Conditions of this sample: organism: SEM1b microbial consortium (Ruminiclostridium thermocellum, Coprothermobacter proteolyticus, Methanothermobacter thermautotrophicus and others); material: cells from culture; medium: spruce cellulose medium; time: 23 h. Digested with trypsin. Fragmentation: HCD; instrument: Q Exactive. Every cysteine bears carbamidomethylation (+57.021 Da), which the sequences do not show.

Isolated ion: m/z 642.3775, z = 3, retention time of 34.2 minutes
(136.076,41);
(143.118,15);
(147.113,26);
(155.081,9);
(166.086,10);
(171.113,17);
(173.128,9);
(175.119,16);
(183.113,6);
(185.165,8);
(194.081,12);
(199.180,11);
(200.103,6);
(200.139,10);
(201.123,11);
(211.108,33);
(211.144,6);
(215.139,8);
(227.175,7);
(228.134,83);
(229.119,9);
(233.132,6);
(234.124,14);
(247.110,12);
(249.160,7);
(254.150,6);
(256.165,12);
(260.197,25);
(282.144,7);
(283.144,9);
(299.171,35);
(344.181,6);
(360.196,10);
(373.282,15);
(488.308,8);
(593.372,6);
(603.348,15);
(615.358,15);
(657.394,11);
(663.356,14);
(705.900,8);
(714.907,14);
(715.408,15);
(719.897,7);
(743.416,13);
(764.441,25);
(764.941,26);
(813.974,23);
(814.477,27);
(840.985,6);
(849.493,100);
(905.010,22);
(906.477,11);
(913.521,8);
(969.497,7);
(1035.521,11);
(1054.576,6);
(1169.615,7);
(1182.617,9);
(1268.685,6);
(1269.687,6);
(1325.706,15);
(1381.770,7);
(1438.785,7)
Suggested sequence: VQAVVDELRGEKIDIIK (0.99)
Modifications: none; Theoretical neutral mass: 1924.0993 Da; Error: +5.9 ppm; Share of listed intensity explained: 62%; Protein: Transcription termination/antitermination protein NusA (nusA, A3DE47); Position in protein: 258-274; Taxon: Acetivibrio thermocellus; Measured neutral mass: 1924.111 Da; Order not shown by the fragments: E7-I13
Fragment matches: int. AV-28 = 143.118, y1 = 147.113, int. AV = 171.113, int. II-28 = 199.180, int. QA = 200.103, a2 = 200.139, int. ID-28 = 201.123, b2-17 = 211.108, int. II = 227.175, b2 = 228.134, int. ID = 229.119, y2 = 260.197, b3-17 = 282.144, b3 = 299.171, y3 = 373.282, y4 = 488.308, y11^2+ = 657.394, y12-18^2+ = 705.900, y12^2+ = 714.907, y12^2+ M+1 = 715.408, y13^2+ = 764.441, y13^2+ M+1 = 764.941, y14^2+ = 813.974, y14^2+ M+1 = 814.477, y15-17^2+ = 840.985, y15^2+ = 849.493, y16-17^2+ = 905.010, y16^2+ = 913.521